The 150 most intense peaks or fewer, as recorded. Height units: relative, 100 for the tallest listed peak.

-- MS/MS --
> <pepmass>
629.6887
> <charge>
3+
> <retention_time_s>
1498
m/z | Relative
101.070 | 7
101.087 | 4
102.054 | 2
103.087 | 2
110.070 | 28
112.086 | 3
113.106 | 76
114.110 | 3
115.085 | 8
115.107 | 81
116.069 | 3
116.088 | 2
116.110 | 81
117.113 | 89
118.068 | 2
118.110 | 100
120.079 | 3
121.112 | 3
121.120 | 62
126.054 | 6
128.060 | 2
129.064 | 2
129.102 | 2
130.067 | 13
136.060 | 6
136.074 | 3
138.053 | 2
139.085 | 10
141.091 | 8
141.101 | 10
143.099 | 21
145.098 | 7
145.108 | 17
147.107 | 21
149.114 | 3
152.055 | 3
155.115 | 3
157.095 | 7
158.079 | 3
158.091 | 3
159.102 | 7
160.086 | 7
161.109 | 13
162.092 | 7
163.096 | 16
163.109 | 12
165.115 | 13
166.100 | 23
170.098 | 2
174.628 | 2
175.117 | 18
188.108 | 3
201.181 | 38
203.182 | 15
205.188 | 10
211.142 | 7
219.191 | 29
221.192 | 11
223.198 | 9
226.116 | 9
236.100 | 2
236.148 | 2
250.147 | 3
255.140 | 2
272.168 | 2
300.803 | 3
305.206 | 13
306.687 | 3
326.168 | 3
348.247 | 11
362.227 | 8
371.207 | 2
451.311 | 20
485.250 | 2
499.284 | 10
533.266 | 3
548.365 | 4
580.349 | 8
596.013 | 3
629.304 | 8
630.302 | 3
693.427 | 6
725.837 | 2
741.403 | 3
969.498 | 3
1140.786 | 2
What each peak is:
  451.311 y1
  580.349 y2
  693.427 y3
  362.227 b1
  499.284 b2
  250.147 b2++
  306.687 b3++
  741.403 b4
  371.207 b4++
  969.498 b6
  485.250 b6++
  101.070 Imm-Q
  102.054 Imm-E
  110.070 Imm-H
  305.206 intact tag
  113.106 tag reporter
  114.110 tag reporter
  115.107 tag reporter
  116.110 tag reporter
  117.113 tag reporter
  118.110 tag reporter
  121.112 tag reporter
  121.120 tag reporter
Candidate: [iTRAQ8plex]-GHLENNPQLEK[iTRAQ8plex] [0.90]
Modified residues: an iTRAQ 8-plex tag on the N-terminus and an iTRAQ 8-plex tag on K11 | Chemical formula: C68[13C]14H135N23[15N]2O25 | Precursor error: -1.5 ppm | Explained intensity: 56% | Bonds covered: 8 of 10 | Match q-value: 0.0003 | Protein's organism: Drosophila melanogaster | Measured neutral mass: 1886.044 Da

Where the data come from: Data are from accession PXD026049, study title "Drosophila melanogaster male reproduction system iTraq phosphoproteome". Sample: Drosophila melanogaster. Experimental condition: material: male reproductive system (testis, accessory gland, ejaculatory duct, ejaculatory bulb); extract: TiO2 phosphopeptide enrichment; mixed conditions: Wolbachia wMel-infected and uninfected males, 3 replicates each. Peptides were generated by digestion with trypsin. Instrument = Q Exactive HF; fragmentation = HCD.